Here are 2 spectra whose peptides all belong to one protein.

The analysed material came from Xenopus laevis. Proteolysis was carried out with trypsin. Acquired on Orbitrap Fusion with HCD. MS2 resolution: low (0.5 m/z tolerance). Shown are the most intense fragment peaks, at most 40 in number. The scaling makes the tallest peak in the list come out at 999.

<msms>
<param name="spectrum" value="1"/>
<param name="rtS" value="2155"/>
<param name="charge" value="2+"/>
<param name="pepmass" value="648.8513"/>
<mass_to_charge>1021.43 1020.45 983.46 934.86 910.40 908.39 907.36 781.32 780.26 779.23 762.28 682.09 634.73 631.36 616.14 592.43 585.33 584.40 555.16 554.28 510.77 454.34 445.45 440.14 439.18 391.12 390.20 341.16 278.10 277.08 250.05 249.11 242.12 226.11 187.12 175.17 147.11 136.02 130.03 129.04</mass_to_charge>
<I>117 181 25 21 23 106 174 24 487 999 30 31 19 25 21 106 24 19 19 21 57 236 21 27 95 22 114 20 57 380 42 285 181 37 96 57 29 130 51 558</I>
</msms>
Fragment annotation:
mz,ion
136.02,imm. Y
175.17,y_1
249.11,a_2
277.08,b_2
390.20,b_3 or y_6²⁺
439.18,y_3
440.14,y_3+i
454.34,y_7²⁺
510.77,y_8²⁺
554.28,y_4
592.43,y_9²⁺
682.09,y_5
762.28,y_6-NH3
779.23,y_6
780.26,y_6+i
907.36,y_7
908.39,y_7+i
1020.45,y_8
Best candidate: LYLKPQDYTR
Confidence in the match: 99%

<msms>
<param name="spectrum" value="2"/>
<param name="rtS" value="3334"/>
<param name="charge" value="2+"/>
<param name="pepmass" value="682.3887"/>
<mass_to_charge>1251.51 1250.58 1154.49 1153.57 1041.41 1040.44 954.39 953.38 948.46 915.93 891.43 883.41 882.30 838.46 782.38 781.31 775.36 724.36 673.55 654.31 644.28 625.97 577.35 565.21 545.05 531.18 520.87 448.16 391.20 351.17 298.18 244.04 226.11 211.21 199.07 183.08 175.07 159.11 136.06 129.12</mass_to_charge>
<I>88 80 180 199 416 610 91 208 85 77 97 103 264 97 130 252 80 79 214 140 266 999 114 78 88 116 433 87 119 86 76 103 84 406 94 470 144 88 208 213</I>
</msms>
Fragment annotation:
mz,ion
175.07,y_1
183.08,a_2
211.21,b_2
391.20,y_6²⁺
520.87,y_9²⁺
531.18,y_4
565.21,b_6-H2O
577.35,y_10²⁺
625.97,y_11²⁺
644.28,y_5
673.55,precursor-H2O²⁺
781.31,y_6
782.38,y_6+i
882.30,y_7
883.41,y_7+i
953.38,y_8
954.39,y_8+i
1040.44,y_9
1041.41,y_9+i
1153.57,y_10
1154.49,y_10+i
1250.58,y_11
Best candidate: LPISATHLEINR
Confidence in the match: 99%

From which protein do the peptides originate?
acetyl-CoA carboxylase (LOC108715603, A0A1L8HZX3).